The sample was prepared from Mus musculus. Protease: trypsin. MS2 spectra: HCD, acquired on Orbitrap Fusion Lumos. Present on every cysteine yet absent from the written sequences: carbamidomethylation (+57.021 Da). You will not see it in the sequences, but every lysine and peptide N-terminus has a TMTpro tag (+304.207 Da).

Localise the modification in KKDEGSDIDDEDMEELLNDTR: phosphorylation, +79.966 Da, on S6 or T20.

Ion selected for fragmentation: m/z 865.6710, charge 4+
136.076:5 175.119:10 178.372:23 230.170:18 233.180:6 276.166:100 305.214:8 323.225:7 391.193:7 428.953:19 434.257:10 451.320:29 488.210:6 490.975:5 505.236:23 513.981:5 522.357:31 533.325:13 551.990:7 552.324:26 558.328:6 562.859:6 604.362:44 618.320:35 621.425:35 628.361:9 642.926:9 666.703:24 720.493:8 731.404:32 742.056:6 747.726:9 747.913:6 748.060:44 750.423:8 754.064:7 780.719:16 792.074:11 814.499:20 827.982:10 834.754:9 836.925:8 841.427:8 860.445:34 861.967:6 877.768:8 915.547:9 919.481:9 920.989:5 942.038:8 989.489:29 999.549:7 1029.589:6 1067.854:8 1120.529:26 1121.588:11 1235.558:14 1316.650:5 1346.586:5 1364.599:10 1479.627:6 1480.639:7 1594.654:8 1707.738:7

The peptide is KKDEGS[Phospho]DIDDEDMEELLNDTR; the site is S6. It is S6, and not T20, that fits y2 at 276.166, y5 at 618.320 and y7 at 860.445.

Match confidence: high, 99%
Assigned peaks: y1 (175.119); y2 (276.166); y3 (391.193); y4 (505.236); y5 (618.320); y6 (731.404); y7 (860.445); y8 (989.489); y9 (1120.529); y10 (1235.558); y11 (1364.599); y12 (1479.627); y13 (1594.654); y14 (1707.738); b3 2+ (642.926); b3 3+ (428.953); b5 3+ (490.975); b12 3+ (780.719); y4-NH3 (488.210); y11-H2O (1346.586); b7-H3PO4 2+ (827.982); b9-H3PO4 2+ (942.038); b10-H3PO4 2+ (999.549); b12-H3PO4 2+ (1121.588); tag ion (305.214); y12 13C (1480.639)